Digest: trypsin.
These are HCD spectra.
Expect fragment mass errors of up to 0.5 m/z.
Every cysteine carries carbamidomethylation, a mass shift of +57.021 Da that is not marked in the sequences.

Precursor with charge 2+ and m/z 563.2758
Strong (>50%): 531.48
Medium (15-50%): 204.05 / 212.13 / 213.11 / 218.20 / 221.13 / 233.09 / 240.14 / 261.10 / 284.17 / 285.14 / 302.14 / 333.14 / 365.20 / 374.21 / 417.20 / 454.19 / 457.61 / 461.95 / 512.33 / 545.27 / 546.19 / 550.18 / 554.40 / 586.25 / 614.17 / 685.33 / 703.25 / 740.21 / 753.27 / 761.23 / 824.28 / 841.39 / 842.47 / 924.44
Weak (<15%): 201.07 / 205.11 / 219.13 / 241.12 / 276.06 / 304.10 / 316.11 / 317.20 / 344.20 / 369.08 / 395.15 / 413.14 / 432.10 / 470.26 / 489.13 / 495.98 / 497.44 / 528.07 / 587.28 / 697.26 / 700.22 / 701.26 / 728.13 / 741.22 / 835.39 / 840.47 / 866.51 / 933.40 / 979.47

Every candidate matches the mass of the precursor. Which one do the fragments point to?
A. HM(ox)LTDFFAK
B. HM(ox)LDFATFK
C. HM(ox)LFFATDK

Option A, HM(ox)LTDFFAK. Per candidate, the matched b and y ions number 9 for A, 5 for B and 5 for C.

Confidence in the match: 99%
Ion assignments: y2 = 218.20, y3 = 365.20, y4 = 512.33, y7 = 841.39, b2 = 285.14, b5 = 614.17, b6 = 761.23, b8 = 979.47, y2-NH3 = 201.07, parent-H2O++ = 554.40